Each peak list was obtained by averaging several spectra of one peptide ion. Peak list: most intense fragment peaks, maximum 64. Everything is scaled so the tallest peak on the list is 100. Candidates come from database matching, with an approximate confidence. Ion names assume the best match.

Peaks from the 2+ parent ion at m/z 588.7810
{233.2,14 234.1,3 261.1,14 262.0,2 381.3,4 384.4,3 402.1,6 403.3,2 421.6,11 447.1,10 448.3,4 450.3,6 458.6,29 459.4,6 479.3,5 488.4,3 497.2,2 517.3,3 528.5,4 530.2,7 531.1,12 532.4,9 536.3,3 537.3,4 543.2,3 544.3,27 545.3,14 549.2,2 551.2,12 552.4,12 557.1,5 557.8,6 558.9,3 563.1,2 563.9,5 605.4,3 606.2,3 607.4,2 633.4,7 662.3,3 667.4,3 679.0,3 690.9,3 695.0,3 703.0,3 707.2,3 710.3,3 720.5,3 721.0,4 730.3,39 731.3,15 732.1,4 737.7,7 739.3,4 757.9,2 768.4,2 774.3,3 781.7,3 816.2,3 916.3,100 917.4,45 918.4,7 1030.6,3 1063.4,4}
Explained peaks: 916.3: y6; 917.4: y6 isotope; 730.3: y5; 458.6: y6^2+; 544.3: y4; 731.3: y5 isotope; 233.2: a2; 261.1: b2; 447.1: b3; 532.4: y7^2+; 633.4: b4; 1063.4: y7; 448.3: b3 isotope; 381.3: y3; 1030.6: b7
Match: LFWWYM(+15.99)SK
Posterior probability: 99%
Monoisotopic mass: 1175.5474 Da; Order taken from the database: M6-S7

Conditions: Organism of origin: Schizosaccharomyces pombe. The peptide ions were fragmented by CID. MS2 resolution: low (0.5 m/z tolerance).